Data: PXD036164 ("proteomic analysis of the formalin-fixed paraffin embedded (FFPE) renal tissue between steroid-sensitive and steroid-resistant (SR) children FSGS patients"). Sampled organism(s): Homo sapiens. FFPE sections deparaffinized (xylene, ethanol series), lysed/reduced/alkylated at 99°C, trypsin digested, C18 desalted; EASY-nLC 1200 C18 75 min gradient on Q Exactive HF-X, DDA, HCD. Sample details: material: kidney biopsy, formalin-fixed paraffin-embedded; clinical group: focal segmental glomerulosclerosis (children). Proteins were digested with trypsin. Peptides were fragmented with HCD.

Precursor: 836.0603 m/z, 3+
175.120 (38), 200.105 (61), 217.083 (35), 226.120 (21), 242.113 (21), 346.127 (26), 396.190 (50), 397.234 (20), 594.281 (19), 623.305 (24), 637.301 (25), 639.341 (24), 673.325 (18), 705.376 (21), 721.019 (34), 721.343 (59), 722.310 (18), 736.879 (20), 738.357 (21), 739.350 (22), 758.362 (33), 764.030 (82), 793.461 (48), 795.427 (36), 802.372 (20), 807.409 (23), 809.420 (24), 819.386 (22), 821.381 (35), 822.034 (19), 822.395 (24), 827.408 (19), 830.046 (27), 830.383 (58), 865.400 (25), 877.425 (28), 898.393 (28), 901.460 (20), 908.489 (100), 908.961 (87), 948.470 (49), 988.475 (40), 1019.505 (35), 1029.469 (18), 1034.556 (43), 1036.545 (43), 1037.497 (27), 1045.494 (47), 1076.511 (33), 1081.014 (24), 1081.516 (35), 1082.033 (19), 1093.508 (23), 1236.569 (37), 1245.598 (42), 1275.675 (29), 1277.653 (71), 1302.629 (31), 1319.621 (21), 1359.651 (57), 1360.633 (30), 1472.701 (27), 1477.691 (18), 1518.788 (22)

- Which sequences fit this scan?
  TDEANC[+57.0215]PTK[+14.0157]RPEEVC[+57.0215]GPTQFR
Posterior probability: 0.85

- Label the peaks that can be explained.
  {"y1": 175.120, "y6": 705.376, "y7": 865.400, "y9": 1093.508, "y11": 1319.621, "y12 2+": 738.357, "y13 2+": 809.420, "y16 2+": 988.475, "y17 2+": 1045.494, "y18 2+": 1081.014, "y18 3+": 721.019, "y19 3+": 764.030, "y20 3+": 802.372, "b2": 217.083, "b3": 346.127, "b10 2+": 594.281, "b14 2+": 821.381, "prec-H2O 3+": 830.046, "prec-NH3 3+": 830.383, "y18 2+ 13C": 1081.516}